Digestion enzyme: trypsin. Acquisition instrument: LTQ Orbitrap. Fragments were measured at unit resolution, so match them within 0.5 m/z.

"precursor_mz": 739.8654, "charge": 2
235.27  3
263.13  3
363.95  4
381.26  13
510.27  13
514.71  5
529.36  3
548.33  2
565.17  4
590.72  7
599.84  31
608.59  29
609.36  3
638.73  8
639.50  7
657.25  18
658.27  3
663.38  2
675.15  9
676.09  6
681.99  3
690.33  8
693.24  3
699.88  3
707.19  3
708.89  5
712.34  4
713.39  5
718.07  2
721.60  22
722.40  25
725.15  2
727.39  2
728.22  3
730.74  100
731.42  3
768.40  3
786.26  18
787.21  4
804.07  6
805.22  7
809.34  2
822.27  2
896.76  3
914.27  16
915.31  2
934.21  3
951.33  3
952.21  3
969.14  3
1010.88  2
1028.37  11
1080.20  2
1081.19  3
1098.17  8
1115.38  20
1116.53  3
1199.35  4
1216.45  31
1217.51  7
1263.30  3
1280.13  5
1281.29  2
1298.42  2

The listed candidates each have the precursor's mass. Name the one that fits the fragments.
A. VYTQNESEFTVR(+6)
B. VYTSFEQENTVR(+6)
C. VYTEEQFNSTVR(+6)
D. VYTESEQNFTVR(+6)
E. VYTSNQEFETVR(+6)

The answer is E.

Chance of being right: 99%
Peak identities: y(3) at 381.26, y(4) at 510.27, y(5) at 657.25, y(6) at 786.26, y(7) at 914.27, y(8) at 1028.37, y(8)²⁺ at 514.71, y(9) at 1115.38, y(10) at 1216.45, y(10)²⁺ at 608.59, y(11)²⁺ at 690.33, b(5) at 565.17, b(6) at 693.24, b(7) at 822.27, b(10) at 1199.35, b(11) at 1298.42, y(10)-H2O²⁺ at 599.84, b(6)-H2O at 675.15, b(7)-NH3 at 805.22, b(8)-H2O at 951.33, parent-H2O²⁺ at 730.74, y(5) iso1 at 658.27, y(6) iso1 at 787.21, y(7) iso1 at 915.31, y(9) iso1 at 1116.53, y(10) iso1 at 1217.51